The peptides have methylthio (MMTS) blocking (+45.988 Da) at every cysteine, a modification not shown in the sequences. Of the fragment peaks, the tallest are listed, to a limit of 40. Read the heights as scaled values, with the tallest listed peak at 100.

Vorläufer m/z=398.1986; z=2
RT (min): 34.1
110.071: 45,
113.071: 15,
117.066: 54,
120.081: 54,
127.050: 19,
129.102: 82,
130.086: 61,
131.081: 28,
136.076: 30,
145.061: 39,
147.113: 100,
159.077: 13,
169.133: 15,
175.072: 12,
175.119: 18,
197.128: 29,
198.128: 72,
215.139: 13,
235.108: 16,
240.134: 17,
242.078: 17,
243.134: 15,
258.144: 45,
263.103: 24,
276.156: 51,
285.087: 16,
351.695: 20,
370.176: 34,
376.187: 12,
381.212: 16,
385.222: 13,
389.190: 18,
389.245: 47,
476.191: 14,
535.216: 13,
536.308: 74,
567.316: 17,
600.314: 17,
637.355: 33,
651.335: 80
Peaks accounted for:
y1 +K 147.113
y2 +E 276.156
y4 +FL 536.308
y5 +D 651.335
b2 +GS 145.061
y1-H2O 129.102
y1-NH3 130.086
y2-H2O 258.144
b2-H2O 127.050
b3-H2O 242.078
a2 117.066
prec-H2O²⁺ 389.190
int. LE-CO 215.139
int. DF-CO 235.108
int. LE 243.134
int. DF 263.103
int. DFL 376.187
imm F 120.081
Proposed peptide: GSDFLEK - 99%
Modified residues: none
Calculated mass: 794.3810 Da
Mass error: +2.0 ppm
Share of listed intensity explained: 59%
Backbone bonds with an ion: 4 of 6
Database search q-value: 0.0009
From protein: Acyl-coenzyme A diphosphatase NUDT19 (Nudt19, Q6AYD9)
Residues: 294-300
Protein's organism: Rattus norvegicus
Order not fixed by the main ion series: G1-S2, F4-L5

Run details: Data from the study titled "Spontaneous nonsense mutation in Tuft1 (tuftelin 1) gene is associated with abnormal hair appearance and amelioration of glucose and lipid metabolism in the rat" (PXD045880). Sample source (organism): Rattus norvegicus. Sample conditions: strain: BXH6 recombinant inbred; material: liver; genotype: Tuft1 nonsense mutant. The protein sample was treated with trypsin for digestion. Instrument used: Orbitrap Exploris 480. Fragmentation used: HCD.